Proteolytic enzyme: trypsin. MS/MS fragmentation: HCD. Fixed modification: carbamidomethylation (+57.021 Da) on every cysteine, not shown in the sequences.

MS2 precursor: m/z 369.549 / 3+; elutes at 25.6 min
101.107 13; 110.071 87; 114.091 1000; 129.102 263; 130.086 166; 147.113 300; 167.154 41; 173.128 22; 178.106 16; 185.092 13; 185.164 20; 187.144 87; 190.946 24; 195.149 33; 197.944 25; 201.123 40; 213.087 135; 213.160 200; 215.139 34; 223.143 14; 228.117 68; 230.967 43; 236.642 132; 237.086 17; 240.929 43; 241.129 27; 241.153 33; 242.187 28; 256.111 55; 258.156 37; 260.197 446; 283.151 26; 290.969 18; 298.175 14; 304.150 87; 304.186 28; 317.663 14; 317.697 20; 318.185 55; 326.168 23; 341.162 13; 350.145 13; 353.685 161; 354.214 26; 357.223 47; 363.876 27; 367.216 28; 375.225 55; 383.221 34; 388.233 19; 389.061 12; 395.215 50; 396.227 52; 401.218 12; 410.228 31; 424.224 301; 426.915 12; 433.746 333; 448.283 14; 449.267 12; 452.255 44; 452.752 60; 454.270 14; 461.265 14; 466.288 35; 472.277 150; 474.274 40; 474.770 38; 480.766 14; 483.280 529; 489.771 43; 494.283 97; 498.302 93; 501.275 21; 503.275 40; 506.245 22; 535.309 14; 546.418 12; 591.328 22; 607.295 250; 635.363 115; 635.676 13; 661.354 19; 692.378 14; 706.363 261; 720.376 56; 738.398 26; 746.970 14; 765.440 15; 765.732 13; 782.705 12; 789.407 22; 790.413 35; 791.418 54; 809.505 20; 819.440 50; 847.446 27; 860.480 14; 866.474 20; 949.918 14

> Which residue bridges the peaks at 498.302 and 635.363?
Gap of 137.061 observed, consistent with residue mass 137.059 for histidine (H).

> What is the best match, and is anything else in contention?
1. (+42.01)-VVTRHPDLK, probability 0.99

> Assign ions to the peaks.
a1: 114.091
y8++: 483.280
y2: 260.197
y7++: 433.746
b7++: 424.224
y1: 147.113
y1-H2O: 129.102
a2: 213.160
y1-NH3: 130.086
y4: 472.277
internal-PD: 213.087
y4++: 236.642
b5: 635.363
internal-VTRH: 494.283
b4: 498.302
imm. H: 110.071
b5++: 318.185
y3: 375.225
internal-TRH: 395.215
internal-VTR: 357.223
y8-H2O++: 474.274
internal-VT: 201.123
y8-NH3++: 474.770
internal-TR: 258.156
y6++: 383.221
b2: 241.153
y2-H2O: 242.187
b7: 847.446
p-NH3+++: 363.876
y5-H2O: 591.328
internal-RHPD: 506.245
internal-VT-CO: 173.128
y6: 765.440
y4-H2O: 454.270
b8++: 480.766
b2-H2O: 223.143
internal-PD-CO: 185.092
internal-HPD: 350.145
imm. K: 101.107

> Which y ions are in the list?
y1, y2, y3, y4, y6, y7 and y8.